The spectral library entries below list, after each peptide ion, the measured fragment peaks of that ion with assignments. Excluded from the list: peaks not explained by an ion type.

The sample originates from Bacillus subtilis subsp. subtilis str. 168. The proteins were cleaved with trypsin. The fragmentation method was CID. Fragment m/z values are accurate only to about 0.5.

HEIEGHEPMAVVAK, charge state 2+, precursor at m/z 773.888
267.17;219 (b2)
317.31;241 (y3)
362.19;188 (b3-H2O)
380.24;191 (b3)
487.42;162 (y5)
509.30;226 (b4)
548.32;221 (b5-H2O)
566.26;801 (b5)
575.34;745 (y11-H2O++)
615.78;890 (b11++)
665.46;613 (b12++)
701.01;516 (b13++)
703.36;310 (b6)
705.39;464 (y13++)
715.50;916 (y7)
716.56;248 (y7 isotope)
764.78;584 (precursor-H2O++)
832.41;999 (b7)
833.51;190 (b7 isotope)
844.52;346 (y8)
981.54;184 (y9)
1038.59;550 (y10)
1039.68;135 (y10 isotope)
1131.49;218 (b10)
1167.73;378 (y11)
1168.63;158 (y11 isotope)
1230.70;385 (b11)
1280.71;783 (y12)
1281.74;343 (y12 isotope)
1329.76;311 (b12)
1400.73;139 (b13)
Estimated confidence: very high

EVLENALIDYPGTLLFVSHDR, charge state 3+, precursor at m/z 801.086
342.32;23 (b3)
453.32;25 (b4-H2O)
471.31;23 (b4)
514.35;38 (y4)
567.34;26 (b5-H2O)
585.44;24 (b5)
613.33;31 (y5)
621.56;191 (y11++)
638.37;314 (b6-H2O)
639.40;113 (b6-H2O isotope)
656.50;75 (b6)
657.35;28 (b6 isotope)
703.10;360 (y12++)
725.33;190 (y19+++)
751.50;102 (b7-H2O or y13-H2O++)
760.60;999 (y6 or y13++)
817.20;700 (y14++)
873.72;989 (y7 or y15++)
882.74;27 (b8)
909.27;419 (y16++)
966.34;643 (y17++)
1030.89;413 (y18++)
1087.44;263 (y19++)
1241.94;46 (y11)
1404.80;26 (y12)
Estimated confidence: very high

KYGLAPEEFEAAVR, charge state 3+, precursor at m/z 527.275
274.24;176 (y2)
345.30;468 (y3)
380.26;66 (b7++)
411.36;83 (y7++)
416.25;999 (y4)
444.86;243 (b8++)
462.28;535 (b4)
463.38;99 (b4 isotope)
515.28;438 (b5-H2O or y9-H2O++)
518.30;575 (b9++)
533.33;531 (b5)
545.34;729 (y5)
559.93;249 (y10++)
582.84;513 (b10++)
609.41;66 (b11-H2O++)
618.41;345 (b11++)
654.04;174 (b12++)
692.45;475 (y6)
703.38;357 (b13++)
759.45;260 (b7)
821.55;221 (y7)
888.51;334 (b8)
Estimated confidence: very high

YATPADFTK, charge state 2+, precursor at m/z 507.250
207.04;29 (a2)
235.04;47 (b2)
336.14;67 (b3)
381.21;71 (y7-H2O++)
390.26;58 (y7++)
498.24;999 (precursor-H2O++)
678.38;161 (y6)
779.45;165 (y7)
Estimated confidence: very high

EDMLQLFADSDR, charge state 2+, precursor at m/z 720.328
358.22;62 (b3-H2O)
376.24;77 (b3)
377.26;68 (y3)
461.26;50 (a4)
471.34;92 (b4-H2O)
489.27;70 (b4)
492.25;266 (y4)
563.33;519 (y5)
599.31;205 (b5-H2O)
617.45;115 (b5)
692.39;56 (y6-H2O)
702.48;331 (a6)
710.47;999 (y6)
730.45;82 (b6)
823.50;626 (y7)
859.43;94 (b7-H2O)
877.51;168 (b7)
930.55;54 (b8-H2O)
948.53;110 (b8)
951.57;481 (y8)
1063.56;43 (b9)
1064.67;111 (y9)
Estimated confidence: very high

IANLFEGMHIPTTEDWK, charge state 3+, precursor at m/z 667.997
333.16;60 (y2)
412.31;62 (b4)
507.33;46 (b9++)
542.35;21 (b5-NH3)
559.36;26 (b5)
658.06;118 (y11++)
722.60;166 (y12++)
796.10;672 (y13++)
835.59;69 (b15++)
852.64;202 (y14++)
876.51;161 (y7 or b8)
909.68;999 (y15++)
944.92;183 (y16++)
Estimated confidence: very high